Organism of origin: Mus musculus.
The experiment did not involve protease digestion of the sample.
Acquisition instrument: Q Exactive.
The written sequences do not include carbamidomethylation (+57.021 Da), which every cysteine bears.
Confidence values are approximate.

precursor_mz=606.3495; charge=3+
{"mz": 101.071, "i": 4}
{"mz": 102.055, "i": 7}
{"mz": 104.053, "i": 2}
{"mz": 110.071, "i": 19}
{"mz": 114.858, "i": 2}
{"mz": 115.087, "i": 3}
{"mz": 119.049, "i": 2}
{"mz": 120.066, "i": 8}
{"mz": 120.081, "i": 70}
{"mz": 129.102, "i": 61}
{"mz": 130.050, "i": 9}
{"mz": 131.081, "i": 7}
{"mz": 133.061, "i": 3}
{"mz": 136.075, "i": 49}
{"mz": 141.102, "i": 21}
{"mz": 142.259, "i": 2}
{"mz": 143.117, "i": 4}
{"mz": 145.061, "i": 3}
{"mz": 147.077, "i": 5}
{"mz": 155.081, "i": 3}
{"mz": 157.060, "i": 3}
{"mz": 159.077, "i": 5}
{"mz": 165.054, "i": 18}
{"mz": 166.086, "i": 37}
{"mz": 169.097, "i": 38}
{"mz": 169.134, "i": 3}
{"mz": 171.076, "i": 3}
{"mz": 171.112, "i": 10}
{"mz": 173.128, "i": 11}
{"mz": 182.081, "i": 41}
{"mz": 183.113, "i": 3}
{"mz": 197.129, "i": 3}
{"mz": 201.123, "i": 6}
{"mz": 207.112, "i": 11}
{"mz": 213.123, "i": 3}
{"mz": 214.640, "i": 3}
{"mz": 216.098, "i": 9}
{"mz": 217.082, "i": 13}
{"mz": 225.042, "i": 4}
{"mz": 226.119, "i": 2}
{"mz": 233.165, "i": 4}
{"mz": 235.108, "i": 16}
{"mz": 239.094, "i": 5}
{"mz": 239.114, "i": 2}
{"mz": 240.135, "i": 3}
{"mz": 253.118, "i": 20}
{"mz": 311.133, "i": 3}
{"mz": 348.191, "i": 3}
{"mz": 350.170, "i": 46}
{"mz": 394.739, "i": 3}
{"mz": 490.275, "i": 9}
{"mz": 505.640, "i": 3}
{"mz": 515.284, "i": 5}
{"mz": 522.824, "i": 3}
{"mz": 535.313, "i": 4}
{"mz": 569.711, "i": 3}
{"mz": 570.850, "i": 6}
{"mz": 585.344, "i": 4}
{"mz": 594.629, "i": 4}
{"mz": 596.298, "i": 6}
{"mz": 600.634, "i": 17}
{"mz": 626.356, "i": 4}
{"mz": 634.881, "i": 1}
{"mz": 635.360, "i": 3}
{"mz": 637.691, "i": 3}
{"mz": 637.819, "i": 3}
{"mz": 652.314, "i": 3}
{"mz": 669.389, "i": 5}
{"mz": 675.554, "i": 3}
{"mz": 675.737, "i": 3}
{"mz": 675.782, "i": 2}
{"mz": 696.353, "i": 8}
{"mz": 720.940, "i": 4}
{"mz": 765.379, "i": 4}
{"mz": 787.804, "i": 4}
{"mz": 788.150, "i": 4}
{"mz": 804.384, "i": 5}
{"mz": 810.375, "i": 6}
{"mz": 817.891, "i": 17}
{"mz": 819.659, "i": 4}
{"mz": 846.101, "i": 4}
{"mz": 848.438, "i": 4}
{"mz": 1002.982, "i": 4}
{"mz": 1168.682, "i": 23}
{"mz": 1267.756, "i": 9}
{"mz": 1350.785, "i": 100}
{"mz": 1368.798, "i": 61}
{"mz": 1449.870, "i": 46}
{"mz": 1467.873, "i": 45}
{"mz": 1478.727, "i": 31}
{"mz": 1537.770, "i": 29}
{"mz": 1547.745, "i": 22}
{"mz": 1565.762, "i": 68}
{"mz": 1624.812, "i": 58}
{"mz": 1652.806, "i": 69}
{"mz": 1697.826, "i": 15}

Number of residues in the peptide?
It has 17 residues.

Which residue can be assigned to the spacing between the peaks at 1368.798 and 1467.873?
The gap amounts to 99.075; the matching residue is valine (V) at residue mass 99.068.

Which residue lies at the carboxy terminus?
That is tyrosine (Y).

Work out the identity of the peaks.
ion	m/z
imm H	110.071
imm Y	136.075
y1	182.081
a2	207.112
b2	235.108
y2	253.118
b3	348.191
y3	350.170
b10 2+	535.313
b11	1168.682
b12	1267.756
b13-H2O	1350.785
b13	1368.798
b14-H2O	1449.870
b14	1467.873

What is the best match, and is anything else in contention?
AYLGKKVTHAVVTVPAY (prob. 0.99)

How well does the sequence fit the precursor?
Calculated m/z 606.3488 implies an error of +1.1 ppm.

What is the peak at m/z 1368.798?
m/z 1368.798 = b13; the first 13 residues (AYLGKKVTHAVVT), charge 1+.